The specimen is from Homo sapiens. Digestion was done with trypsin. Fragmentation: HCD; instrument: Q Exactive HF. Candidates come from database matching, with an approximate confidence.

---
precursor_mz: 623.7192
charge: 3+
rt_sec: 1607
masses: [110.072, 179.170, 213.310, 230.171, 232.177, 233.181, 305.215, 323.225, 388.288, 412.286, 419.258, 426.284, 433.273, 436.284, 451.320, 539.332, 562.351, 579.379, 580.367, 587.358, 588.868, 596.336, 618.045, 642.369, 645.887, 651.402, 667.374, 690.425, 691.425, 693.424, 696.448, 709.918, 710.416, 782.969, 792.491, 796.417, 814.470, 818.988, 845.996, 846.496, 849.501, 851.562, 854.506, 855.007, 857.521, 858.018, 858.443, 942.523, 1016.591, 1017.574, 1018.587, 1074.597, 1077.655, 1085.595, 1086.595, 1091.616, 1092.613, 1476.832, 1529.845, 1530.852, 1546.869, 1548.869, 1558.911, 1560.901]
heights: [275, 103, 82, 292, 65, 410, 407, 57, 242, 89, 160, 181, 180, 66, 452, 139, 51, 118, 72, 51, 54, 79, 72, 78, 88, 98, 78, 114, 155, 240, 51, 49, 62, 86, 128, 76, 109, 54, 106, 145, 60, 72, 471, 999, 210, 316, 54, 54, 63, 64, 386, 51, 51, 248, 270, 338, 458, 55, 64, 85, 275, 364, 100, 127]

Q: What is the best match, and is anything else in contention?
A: (tmtpro)-NK(tmtpro)PEVNQK(tmtpro) - 0.99

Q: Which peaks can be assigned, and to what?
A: y1 at 451.320; y2 at 579.379; y3 at 693.424; y4 at 792.491; y6 at 1018.587; b1 at 419.258; b2 at 851.562; b2(2+) at 426.284; b4 at 1077.655; b4(2+) at 539.332; b5(2+) at 588.868; b6(2+) at 645.887; b7(2+) at 709.918; y2-17 at 562.351; precursor-17(3+) at 618.045; intact tag at 305.215; b7(2+) M+1 at 710.416

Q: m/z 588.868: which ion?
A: At m/z 588.868 the ion is b5(2+), which denotes the first 5 residues (NKPEV), charge 2+.

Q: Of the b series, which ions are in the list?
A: b1, b2, b4, b5, b6 and b7.

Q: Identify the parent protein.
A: Kinesin-like protein KIF11 (KIF11, P52732), residues 361 to 368.